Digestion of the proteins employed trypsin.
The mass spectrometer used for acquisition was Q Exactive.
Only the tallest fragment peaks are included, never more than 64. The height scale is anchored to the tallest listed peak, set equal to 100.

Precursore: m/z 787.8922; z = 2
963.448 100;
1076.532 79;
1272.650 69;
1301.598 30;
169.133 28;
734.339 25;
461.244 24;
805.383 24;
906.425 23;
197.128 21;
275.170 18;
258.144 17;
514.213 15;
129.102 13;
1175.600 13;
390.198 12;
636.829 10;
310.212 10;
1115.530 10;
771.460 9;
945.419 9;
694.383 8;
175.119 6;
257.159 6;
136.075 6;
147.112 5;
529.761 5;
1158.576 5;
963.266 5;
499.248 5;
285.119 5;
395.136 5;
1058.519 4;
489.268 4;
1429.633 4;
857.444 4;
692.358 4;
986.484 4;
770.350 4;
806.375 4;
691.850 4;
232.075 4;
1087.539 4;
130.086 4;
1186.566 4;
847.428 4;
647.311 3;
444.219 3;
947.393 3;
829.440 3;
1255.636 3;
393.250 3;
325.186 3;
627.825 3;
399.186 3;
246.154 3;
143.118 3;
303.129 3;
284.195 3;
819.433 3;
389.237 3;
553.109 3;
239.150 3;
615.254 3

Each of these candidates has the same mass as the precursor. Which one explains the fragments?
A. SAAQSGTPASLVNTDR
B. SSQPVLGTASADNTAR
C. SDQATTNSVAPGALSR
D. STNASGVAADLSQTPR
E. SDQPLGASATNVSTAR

It's B: SSQPVLGTASADNTAR. Totals of matched b and y ions: 1 for A, 14 for B, 1 for C, 4 for D and 3 for E.

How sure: very strong, 99%
Ion assignments: 169.133 (int. PV-CO), 175.119 (y1+), 197.128 (int. PV), 246.154 (y2+), 285.119 (b3-H2O+), 303.129 (b3+), 310.212 (int. PVL), 325.186 (int. QPV), 444.219 (y4-NH3+), 461.244 (y4+), 499.248 (b5+), 529.761 (y11-H2O++), 627.825 (y13-H2O++), 636.829 (y13++), 647.311 (y6+), 691.850 (y14-H2O++), 734.339 (y7+), 805.383 (y8+), 906.425 (y9+), 963.448 (y10+), 1058.519 (y11-H2O+), 1076.532 (y11+), 1158.576 (y12-NH3+), 1175.600 (y12+), 1255.636 (y13-NH3+), 1272.650 (y13+)